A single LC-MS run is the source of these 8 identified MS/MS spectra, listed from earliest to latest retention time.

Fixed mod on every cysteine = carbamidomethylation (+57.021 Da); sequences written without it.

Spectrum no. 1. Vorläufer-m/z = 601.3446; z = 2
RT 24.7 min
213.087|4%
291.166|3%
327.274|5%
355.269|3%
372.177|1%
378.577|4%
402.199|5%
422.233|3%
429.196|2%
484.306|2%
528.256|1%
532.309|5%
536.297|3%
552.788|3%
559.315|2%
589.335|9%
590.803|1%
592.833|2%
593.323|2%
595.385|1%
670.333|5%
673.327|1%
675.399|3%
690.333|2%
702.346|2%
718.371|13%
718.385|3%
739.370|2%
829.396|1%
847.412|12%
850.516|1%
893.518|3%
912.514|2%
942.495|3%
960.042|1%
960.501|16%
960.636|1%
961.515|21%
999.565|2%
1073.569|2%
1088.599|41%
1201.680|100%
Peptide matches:
* IKLEEGIQSGK	99%
Calculated monoisotopic mass: 1200.6714 Da
Share of listed intensity explained: 76%
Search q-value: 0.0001
Species: Flavobacterium johnsoniae
Order not shown by the fragments: I7-Q8, S9-K11
Fragment annotation:
213.087|4% (n/a)
291.166|3% (y3)
327.274|5% (a3)
355.269|3% (b3)
372.177|1% (int. LEE)
378.577|4% (n/a)
402.199|5% (y4-NH3)
422.233|3% (n/a)
429.196|2% (int. LEEG)
484.306|2% (b4)
528.256|1% (n/a)
532.309|5% (y5)
536.297|3% (y10-NH3 2+)
552.788|3% (n/a)
559.315|2% (n/a)
589.335|9% (y6)
590.803|1% (n/a)
592.833|2% (precursor-NH3 2+)
593.323|2% (n/a)
595.385|1% (n/a)
670.333|5% (n/a)
673.327|1% (n/a)
675.399|3% (n/a)
690.333|2% (n/a)
702.346|2% (n/a)
718.371|13% (y7)
718.385|3% (n/a)
739.370|2% (n/a)
829.396|1% (y8-H2O)
847.412|12% (y8)
850.516|1% (n/a)
893.518|3% (b8-H2O)
912.514|2% (n/a)
942.495|3% (y9-H2O)
960.042|1% (n/a)
960.501|16% (y9)
960.636|1% (n/a)
961.515|21% (n/a)
999.565|2% (n/a)
1073.569|2% (n/a)
1088.599|41% (y10)
1201.680|100% (precursor)

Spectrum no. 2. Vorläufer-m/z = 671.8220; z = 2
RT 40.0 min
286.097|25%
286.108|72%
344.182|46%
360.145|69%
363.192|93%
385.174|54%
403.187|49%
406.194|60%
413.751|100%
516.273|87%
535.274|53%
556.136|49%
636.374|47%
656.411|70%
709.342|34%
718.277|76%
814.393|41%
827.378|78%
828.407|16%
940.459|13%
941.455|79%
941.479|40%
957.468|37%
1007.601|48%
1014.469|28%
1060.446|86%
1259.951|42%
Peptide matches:
* DSTVIEYATTDK	90%
Calculated monoisotopic mass: 1341.6300 Da
Share of listed intensity explained: 33%
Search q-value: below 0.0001
Order not shown by the fragments: D1-V4, E6-Y7, A8-T9, T10-K12
Fragment annotation:
286.097|25% (n/a)
286.108|72% (b3-H2O)
344.182|46% (n/a)
360.145|69% (n/a)
363.192|93% (y3)
385.174|54% (b4-H2O)
403.187|49% (b4)
406.194|60% (n/a)
413.751|100% (n/a)
516.273|87% (b5)
535.274|53% (y5)
556.136|49% (n/a)
636.374|47% (n/a)
656.411|70% (n/a)
709.342|34% (n/a)
718.277|76% (n/a)
814.393|41% (n/a)
827.378|78% (y7)
828.407|16% (n/a)
940.459|13% (y8)
941.455|79% (n/a)
941.479|40% (n/a)
957.468|37% (n/a)
1007.601|48% (n/a)
1014.469|28% (n/a)
1060.446|86% (n/a)
1259.951|42% (n/a)

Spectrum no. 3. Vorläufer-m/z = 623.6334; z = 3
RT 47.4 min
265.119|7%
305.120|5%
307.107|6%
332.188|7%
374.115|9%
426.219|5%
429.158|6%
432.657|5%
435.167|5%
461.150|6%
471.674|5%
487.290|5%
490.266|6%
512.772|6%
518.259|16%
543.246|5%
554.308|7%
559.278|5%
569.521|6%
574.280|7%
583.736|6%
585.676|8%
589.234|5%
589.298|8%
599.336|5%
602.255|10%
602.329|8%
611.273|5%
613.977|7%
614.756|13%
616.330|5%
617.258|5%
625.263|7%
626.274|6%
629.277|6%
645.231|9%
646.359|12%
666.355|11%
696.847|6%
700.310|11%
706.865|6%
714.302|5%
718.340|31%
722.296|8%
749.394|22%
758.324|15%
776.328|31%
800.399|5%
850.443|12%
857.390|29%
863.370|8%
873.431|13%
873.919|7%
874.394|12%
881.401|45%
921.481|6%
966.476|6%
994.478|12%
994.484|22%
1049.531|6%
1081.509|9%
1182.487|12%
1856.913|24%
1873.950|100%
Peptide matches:
* TTLSDEEVIYEEQQGK	90%
Calculated monoisotopic mass: 1867.8687 Da
Share of listed intensity explained: 27%
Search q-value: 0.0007
Species: Flavobacterium johnsoniae
Order not shown by the fragments: T1-E7, E12-Q13, Q14-K16
Fragment annotation:
265.119|7% (n/a)
305.120|5% (n/a)
307.107|6% (n/a)
332.188|7% (y3)
374.115|9% (n/a)
426.219|5% (n/a)
429.158|6% (n/a)
432.657|5% (n/a)
435.167|5% (n/a)
461.150|6% (int. SDEE)
471.674|5% (n/a)
487.290|5% (n/a)
490.266|6% (n/a)
512.772|6% (n/a)
518.259|16% (n/a)
543.246|5% (n/a)
554.308|7% (n/a)
559.278|5% (n/a)
569.521|6% (n/a)
574.280|7% (n/a)
583.736|6% (n/a)
585.676|8% (n/a)
589.234|5% (n/a)
589.298|8% (y5)
599.336|5% (n/a)
602.255|10% (n/a)
602.329|8% (n/a)
611.273|5% (n/a)
613.977|7% (n/a)
614.756|13% (n/a)
616.330|5% (n/a)
617.258|5% (n/a)
625.263|7% (n/a)
626.274|6% (n/a)
629.277|6% (b6-H2O)
645.231|9% (n/a)
646.359|12% (n/a)
666.355|11% (n/a)
696.847|6% (n/a)
700.310|11% (n/a)
706.865|6% (n/a)
714.302|5% (n/a)
718.340|31% (y6)
722.296|8% (n/a)
749.394|22% (n/a)
758.324|15% (b7-H2O)
776.328|31% (b7)
800.399|5% (n/a)
850.443|12% (n/a)
857.390|29% (b8-H2O)
863.370|8% (n/a)
873.431|13% (n/a)
873.919|7% (n/a)
874.394|12% (n/a)
881.401|45% (y7)
921.481|6% (n/a)
966.476|6% (n/a)
994.478|12% (n/a)
994.484|22% (y8)
1049.531|6% (n/a)
1081.509|9% (n/a)
1182.487|12% (n/a)
1856.913|24% (n/a)
1873.950|100% (n/a)

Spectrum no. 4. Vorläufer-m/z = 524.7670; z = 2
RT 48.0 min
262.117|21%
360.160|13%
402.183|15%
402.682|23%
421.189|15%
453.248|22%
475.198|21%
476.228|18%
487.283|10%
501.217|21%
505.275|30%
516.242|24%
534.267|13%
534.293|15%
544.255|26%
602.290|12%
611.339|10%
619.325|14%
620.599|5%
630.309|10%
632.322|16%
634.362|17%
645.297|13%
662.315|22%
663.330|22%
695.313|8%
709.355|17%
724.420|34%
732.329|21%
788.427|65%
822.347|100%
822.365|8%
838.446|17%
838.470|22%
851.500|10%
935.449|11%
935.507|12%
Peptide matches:
* LLCQIMDR	90%
Calculated monoisotopic mass: 1047.5205 Da
Share of listed intensity explained: 11%
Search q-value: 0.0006
Species: Flavobacterium johnsoniae
Order not shown by the fragments: C3-Q4, M6-R8
Fragment annotation:
262.117|21% (n/a)
360.160|13% (n/a)
402.183|15% (n/a)
402.682|23% (y6-H2O 2+)
421.189|15% (y3)
453.248|22% (n/a)
475.198|21% (n/a)
476.228|18% (n/a)
487.283|10% (n/a)
501.217|21% (n/a)
505.275|30% (n/a)
516.242|24% (n/a)
534.267|13% (y4)
534.293|15% (n/a)
544.255|26% (n/a)
602.290|12% (n/a)
611.339|10% (n/a)
619.325|14% (n/a)
620.599|5% (n/a)
630.309|10% (n/a)
632.322|16% (n/a)
634.362|17% (n/a)
645.297|13% (y5-NH3)
662.315|22% (n/a)
663.330|22% (n/a)
695.313|8% (n/a)
709.355|17% (n/a)
724.420|34% (n/a)
732.329|21% (n/a)
788.427|65% (n/a)
822.347|100% (n/a)
822.365|8% (y6)
838.446|17% (n/a)
838.470|22% (n/a)
851.500|10% (n/a)
935.449|11% (y7)
935.507|12% (n/a)

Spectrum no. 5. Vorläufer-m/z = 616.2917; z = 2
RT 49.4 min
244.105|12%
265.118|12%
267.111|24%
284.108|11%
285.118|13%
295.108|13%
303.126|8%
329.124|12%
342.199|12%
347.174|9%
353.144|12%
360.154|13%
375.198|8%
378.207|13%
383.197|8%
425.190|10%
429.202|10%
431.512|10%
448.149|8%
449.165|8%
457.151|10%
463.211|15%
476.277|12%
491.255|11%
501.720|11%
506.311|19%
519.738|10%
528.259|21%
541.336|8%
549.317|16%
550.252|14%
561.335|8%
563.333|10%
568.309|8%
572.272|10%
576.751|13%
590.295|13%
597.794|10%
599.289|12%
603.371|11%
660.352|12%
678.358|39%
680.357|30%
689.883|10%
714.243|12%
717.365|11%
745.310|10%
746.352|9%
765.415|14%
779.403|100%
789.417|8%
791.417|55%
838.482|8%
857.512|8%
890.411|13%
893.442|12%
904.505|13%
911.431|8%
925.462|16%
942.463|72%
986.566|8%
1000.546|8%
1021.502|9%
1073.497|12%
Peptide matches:
* ASMYTEGFAVR	99%
Calculated monoisotopic mass: 1230.5703 Da
Share of listed intensity explained: 29%
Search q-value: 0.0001
Species: Flavobacterium johnsoniae
Order not shown by the fragments: A1-S2, G7-R11
Fragment annotation:
244.105|12% (n/a)
265.118|12% (n/a)
267.111|24% (n/a)
284.108|11% (n/a)
285.118|13% (n/a)
295.108|13% (n/a)
303.126|8% (n/a)
329.124|12% (n/a)
342.199|12% (n/a)
347.174|9% (n/a)
353.144|12% (n/a)
360.154|13% (n/a)
375.198|8% (n/a)
378.207|13% (n/a)
383.197|8% (n/a)
425.190|10% (n/a)
429.202|10% (n/a)
431.512|10% (n/a)
448.149|8% (n/a)
449.165|8% (n/a)
457.151|10% (n/a)
463.211|15% (n/a)
476.277|12% (n/a)
491.255|11% (n/a)
501.720|11% (n/a)
506.311|19% (n/a)
519.738|10% (n/a)
528.259|21% (y9-H2O 2+)
541.336|8% (n/a)
549.317|16% (y5)
550.252|14% (n/a)
561.335|8% (n/a)
563.333|10% (n/a)
568.309|8% (n/a)
572.272|10% (y10-NH3 2+)
576.751|13% (n/a)
590.295|13% (n/a)
597.794|10% (n/a)
599.289|12% (n/a)
603.371|11% (n/a)
660.352|12% (y6-H2O)
678.358|39% (y6)
680.357|30% (n/a)
689.883|10% (n/a)
714.243|12% (n/a)
717.365|11% (n/a)
745.310|10% (n/a)
746.352|9% (n/a)
765.415|14% (n/a)
779.403|100% (y7)
789.417|8% (n/a)
791.417|55% (n/a)
838.482|8% (n/a)
857.512|8% (n/a)
890.411|13% (n/a)
893.442|12% (n/a)
904.505|13% (n/a)
911.431|8% (n/a)
925.462|16% (n/a)
942.463|72% (y8)
986.566|8% (n/a)
1000.546|8% (n/a)
1021.502|9% (n/a)
1073.497|12% (y9)

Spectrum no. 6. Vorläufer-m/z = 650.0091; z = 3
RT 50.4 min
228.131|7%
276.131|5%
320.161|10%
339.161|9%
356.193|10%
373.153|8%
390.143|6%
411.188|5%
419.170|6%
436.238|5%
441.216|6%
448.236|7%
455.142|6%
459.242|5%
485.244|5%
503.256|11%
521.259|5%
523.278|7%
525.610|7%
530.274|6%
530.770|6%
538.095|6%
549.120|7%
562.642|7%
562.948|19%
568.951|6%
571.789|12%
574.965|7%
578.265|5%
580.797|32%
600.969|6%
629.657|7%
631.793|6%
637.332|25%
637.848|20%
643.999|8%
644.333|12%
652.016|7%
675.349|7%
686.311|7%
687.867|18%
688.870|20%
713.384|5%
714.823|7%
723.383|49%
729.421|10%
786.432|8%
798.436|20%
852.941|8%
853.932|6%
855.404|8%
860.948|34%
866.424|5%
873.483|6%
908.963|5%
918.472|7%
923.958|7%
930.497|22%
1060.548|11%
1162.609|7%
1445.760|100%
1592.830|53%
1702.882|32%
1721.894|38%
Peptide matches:
* LNQFATITEGSGPSKLER	99%
Calculated monoisotopic mass: 1947.0062 Da
Share of listed intensity explained: 59%
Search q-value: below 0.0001
Species: Flavobacterium johnsoniae
Order not shown by the fragments: L1-N2, P13-R18
Fragment annotation:
228.131|7% (b2)
276.131|5% (n/a)
320.161|10% (int. FAT)
339.161|9% (b3-NH3)
356.193|10% (b3)
373.153|8% (n/a)
390.143|6% (n/a)
411.188|5% (n/a)
419.170|6% (n/a)
436.238|5% (n/a)
441.216|6% (n/a)
448.236|7% (n/a)
455.142|6% (n/a)
459.242|5% (n/a)
485.244|5% (b4-H2O)
503.256|11% (b4)
521.259|5% (n/a)
523.278|7% (n/a)
525.610|7% (n/a)
530.274|6% (y10 2+)
530.770|6% (n/a)
538.095|6% (n/a)
549.120|7% (n/a)
562.642|7% (n/a)
562.948|19% (n/a)
568.951|6% (n/a)
571.789|12% (y11-H2O 2+)
574.965|7% (n/a)
578.265|5% (n/a)
580.797|32% (y11 2+)
600.969|6% (n/a)
629.657|7% (n/a)
631.793|6% (n/a)
637.332|25% (y12 2+)
637.848|20% (n/a)
643.999|8% (precursor-H2O 3+)
644.333|12% (precursor-NH3 3+)
652.016|7% (n/a)
675.349|7% (b6)
686.311|7% (n/a)
687.867|18% (y13 2+)
688.870|20% (n/a)
713.384|5% (n/a)
714.823|7% (n/a)
723.383|49% (y14 2+)
729.421|10% (y6)
786.432|8% (y7)
798.436|20% (n/a)
852.941|8% (n/a)
853.932|6% (n/a)
855.404|8% (n/a)
860.948|34% (y16 2+)
866.424|5% (n/a)
873.483|6% (y8)
908.963|5% (y17-H2O 2+)
918.472|7% (n/a)
923.958|7% (n/a)
930.497|22% (y9)
1060.548|11% (n/a)
1162.609|7% (n/a)
1445.760|100% (y14)
1592.830|53% (y15)
1702.882|32% (y16-H2O)
1721.894|38% (n/a)

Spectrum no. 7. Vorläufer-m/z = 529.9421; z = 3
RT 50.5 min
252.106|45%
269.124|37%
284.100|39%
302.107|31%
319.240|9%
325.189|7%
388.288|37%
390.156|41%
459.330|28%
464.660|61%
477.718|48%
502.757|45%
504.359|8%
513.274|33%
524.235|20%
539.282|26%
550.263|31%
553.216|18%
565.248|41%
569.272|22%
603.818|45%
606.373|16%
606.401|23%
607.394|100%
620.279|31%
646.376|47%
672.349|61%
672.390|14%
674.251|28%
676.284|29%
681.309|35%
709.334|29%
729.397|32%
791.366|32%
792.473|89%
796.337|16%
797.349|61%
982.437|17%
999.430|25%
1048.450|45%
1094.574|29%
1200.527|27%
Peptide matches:
* MLHNANDWFAIKK	99%
Calculated monoisotopic mass: 1586.8028 Da
Share of listed intensity explained: 35%
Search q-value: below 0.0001
Order not shown by the fragments: M1-L2, N4-N6, I11-K13
Fragment annotation:
252.106|45% (n/a)
269.124|37% (n/a)
284.100|39% (n/a)
302.107|31% (n/a)
319.240|9% (n/a)
325.189|7% (n/a)
388.288|37% (y3)
390.156|41% (b7-NH3 2+)
459.330|28% (y4)
464.660|61% (n/a)
477.718|48% (n/a)
502.757|45% (y8-NH3 2+)
504.359|8% (n/a)
513.274|33% (n/a)
524.235|20% (n/a)
539.282|26% (n/a)
550.263|31% (n/a)
553.216|18% (n/a)
565.248|41% (b9 2+)
569.272|22% (n/a)
603.818|45% (y10 2+)
606.373|16% (n/a)
606.401|23% (y5)
607.394|100% (n/a)
620.279|31% (n/a)
646.376|47% (n/a)
672.349|61% (y11 2+)
672.390|14% (n/a)
674.251|28% (n/a)
676.284|29% (n/a)
681.309|35% (b6)
709.334|29% (n/a)
729.397|32% (n/a)
791.366|32% (n/a)
792.473|89% (y6)
796.337|16% (b7)
797.349|61% (n/a)
982.437|17% (b8)
999.430|25% (n/a)
1048.450|45% (n/a)
1094.574|29% (n/a)
1200.527|27% (b10)

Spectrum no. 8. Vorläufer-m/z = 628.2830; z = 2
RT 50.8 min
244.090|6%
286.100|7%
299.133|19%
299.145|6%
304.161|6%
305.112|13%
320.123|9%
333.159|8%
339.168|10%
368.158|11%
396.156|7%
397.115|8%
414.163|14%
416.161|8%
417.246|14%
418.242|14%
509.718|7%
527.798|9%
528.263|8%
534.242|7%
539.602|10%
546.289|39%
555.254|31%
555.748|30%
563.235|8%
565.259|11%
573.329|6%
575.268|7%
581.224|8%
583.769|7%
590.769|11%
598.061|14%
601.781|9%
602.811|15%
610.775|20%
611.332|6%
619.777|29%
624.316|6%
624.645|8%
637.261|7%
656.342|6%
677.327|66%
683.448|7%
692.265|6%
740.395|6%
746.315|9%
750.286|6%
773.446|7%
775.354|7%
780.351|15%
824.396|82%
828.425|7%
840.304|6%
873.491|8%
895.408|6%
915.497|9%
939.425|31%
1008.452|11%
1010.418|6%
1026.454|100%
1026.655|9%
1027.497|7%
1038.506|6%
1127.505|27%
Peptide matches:
* GATSDFMEIER	99%
Calculated monoisotopic mass: 1254.5551 Da
Share of listed intensity explained: 57%
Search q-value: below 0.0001
Species: Flavobacterium johnsoniae
Order not shown by the fragments: G1-A2, E10-R11
Fragment annotation:
244.090|6% (n/a)
286.100|7% (n/a)
299.133|19% (b4-H2O)
299.145|6% (n/a)
304.161|6% (y2)
305.112|13% (n/a)
320.123|9% (n/a)
333.159|8% (n/a)
339.168|10% (y5 2+)
368.158|11% (n/a)
396.156|7% (n/a)
397.115|8% (n/a)
414.163|14% (b5-H2O)
416.161|8% (n/a)
417.246|14% (y3)
418.242|14% (n/a)
509.718|7% (n/a)
527.798|9% (n/a)
528.263|8% (n/a)
534.242|7% (n/a)
539.602|10% (n/a)
546.289|39% (y4)
555.254|31% (y9-H2O 2+)
555.748|30% (y9-NH3 2+)
563.235|8% (n/a)
565.259|11% (n/a)
573.329|6% (n/a)
575.268|7% (n/a)
581.224|8% (n/a)
583.769|7% (n/a)
590.769|11% (y10-H2O 2+)
598.061|14% (n/a)
601.781|9% (n/a)
602.811|15% (n/a)
610.775|20% (n/a)
611.332|6% (n/a)
619.777|29% (precursor-NH3 2+)
624.316|6% (n/a)
624.645|8% (n/a)
637.261|7% (n/a)
656.342|6% (n/a)
677.327|66% (y5)
683.448|7% (n/a)
692.265|6% (b7-H2O)
740.395|6% (n/a)
746.315|9% (n/a)
750.286|6% (n/a)
773.446|7% (n/a)
775.354|7% (n/a)
780.351|15% (n/a)
824.396|82% (y6)
828.425|7% (n/a)
840.304|6% (n/a)
873.491|8% (n/a)
895.408|6% (n/a)
915.497|9% (n/a)
939.425|31% (y7)
1008.452|11% (y8-H2O)
1010.418|6% (n/a)
1026.454|100% (y8)
1026.655|9% (n/a)
1027.497|7% (n/a)
1038.506|6% (n/a)
1127.505|27% (y9)

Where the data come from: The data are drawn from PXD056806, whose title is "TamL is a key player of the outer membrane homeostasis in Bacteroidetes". The sample was sourced from Flavobacterium johnsoniae. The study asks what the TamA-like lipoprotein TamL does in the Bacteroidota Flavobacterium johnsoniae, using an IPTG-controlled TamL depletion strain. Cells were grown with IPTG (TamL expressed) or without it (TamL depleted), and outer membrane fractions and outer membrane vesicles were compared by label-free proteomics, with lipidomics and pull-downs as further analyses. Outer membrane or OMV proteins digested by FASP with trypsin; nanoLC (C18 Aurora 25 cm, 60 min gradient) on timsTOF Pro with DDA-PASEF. Conditions of this sample: medium: CYE medium. Proteins were proteolysed with trypsin. Note that the instrument was timsTOF Pro.